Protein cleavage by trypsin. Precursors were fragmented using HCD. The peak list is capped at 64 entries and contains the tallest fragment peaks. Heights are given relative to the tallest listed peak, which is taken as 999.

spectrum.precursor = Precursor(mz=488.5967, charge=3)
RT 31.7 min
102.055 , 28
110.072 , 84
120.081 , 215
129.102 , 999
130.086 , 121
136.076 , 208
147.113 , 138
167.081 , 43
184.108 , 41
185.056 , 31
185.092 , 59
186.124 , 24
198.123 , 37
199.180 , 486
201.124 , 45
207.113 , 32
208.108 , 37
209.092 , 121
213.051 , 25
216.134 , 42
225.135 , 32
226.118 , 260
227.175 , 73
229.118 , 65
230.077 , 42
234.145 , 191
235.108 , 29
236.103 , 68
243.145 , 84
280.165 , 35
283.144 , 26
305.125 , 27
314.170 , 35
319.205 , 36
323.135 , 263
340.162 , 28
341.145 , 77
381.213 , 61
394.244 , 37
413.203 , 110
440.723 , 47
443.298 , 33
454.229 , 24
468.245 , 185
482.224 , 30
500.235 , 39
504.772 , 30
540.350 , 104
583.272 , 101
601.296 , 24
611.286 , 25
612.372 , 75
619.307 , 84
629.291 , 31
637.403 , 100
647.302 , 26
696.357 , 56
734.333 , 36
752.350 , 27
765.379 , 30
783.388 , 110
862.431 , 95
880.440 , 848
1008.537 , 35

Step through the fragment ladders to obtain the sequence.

A precursor at m/z 488.5967 with charge 3+ means a neutral mass of 1462.768 Da.

y ladder from the C-terminus, baseline water + proton = 19.018:
y1 147.113: +128.095 = K
y2 234.145: +87.032 = S
y3 381.213: +147.068 = F
y4 468.245: +87.032 = S
y5 583.272: +115.027 = D
y6 696.357: +113.085 = L/I
y7 783.388: +87.031 = S
y8 880.440: +97.052 = P
y9 1008.537: +128.097 = K
Delta mass, final y ion to intact peptide (MH+): 455.24 = a gap (residues unknown)

Sequence with mass gaps: [455.24 Da]KPSLDSFSK. L = Leu or Ile.

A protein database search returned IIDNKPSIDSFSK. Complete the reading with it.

455.24 = IIDN (calculated 455.238)
The peptide's calculated mass is 1462.767 Da.

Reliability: high
Assigned peaks: imm. F = 120.081; y1-H2O = 129.102; y1-NH3 = 130.086; y1 = 147.113; int(PS-H2O) = 167.081; int(PS) = 185.092; a2 = 199.180; int(SI) = 201.124; int(SF-CO) = 207.113; y2-H2O = 216.134; b2 = 227.175; int(ID) = 229.118; int(DN) = 230.077; y2 = 234.145; int(SF) = 235.108; int(NK) = 243.145; y3 = 381.213; int(PSID) = 413.203; y8 2+ = 440.723; y4 = 468.245; int(PSIDS) = 500.235; y9 2+ = 504.772; y5 = 583.272; y11 2+ = 619.307; int(PSIDSF) = 647.302; y6 = 696.357; y7-H2O = 765.379; y7 = 783.388; y8-H2O = 862.431; y8 = 880.440; y9 = 1008.537